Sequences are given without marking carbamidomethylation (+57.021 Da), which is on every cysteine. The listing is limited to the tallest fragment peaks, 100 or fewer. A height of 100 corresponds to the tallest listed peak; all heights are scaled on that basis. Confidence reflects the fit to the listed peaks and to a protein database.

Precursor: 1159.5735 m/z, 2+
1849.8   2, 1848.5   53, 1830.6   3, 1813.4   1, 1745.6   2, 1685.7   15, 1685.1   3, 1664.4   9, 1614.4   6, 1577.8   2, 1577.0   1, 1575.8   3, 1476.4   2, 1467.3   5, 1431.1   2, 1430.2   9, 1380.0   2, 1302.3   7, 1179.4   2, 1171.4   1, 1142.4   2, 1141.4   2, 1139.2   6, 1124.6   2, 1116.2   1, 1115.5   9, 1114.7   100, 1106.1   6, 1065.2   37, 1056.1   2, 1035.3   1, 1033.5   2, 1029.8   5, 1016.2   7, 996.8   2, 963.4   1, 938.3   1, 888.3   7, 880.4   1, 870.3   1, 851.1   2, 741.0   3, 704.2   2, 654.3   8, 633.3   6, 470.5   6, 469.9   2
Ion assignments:
* 704.2 = y7
* 851.1 = y8
* 938.3 = y9
* 1139.2 = y11
* 1302.3 = y12
* 1430.2 = y13
* 1664.4 = y15
* 654.3 = b7
* 741.0 = b8
* 888.3 = b9
* 1016.2 = b10
* 1179.4 = b11
* 1467.3 = b14
* 1614.4 = b15
* 1685.7 = b16
* 1848.5 = b17
* 1830.6 = b17-H2O
* 1431.1 = y13 iso1
Sequence: LGPSEAVSFQYSNSFAYPLAVA (confidence 0.90)
PTMs: none | Molecular formula: C108H156N24O33 | Calculated mass: 2317.1267 Da | Explained intensity: 41% | Neutral mass: 2317.132 Da

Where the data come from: The sample is from Oryza sativa. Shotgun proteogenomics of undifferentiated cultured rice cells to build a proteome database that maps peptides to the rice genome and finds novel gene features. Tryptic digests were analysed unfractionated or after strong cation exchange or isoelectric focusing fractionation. Experimental condition: material: undifferentiated cultured cells; extract: tryptic digest; fraction: SCX flow-through. Enzymatic digestion was performed using trypsin. Instrument and fragmentation method: LTQ Orbitrap, CID. Low-resolution MS/MS; allow 0.5 m/z on fragment masses.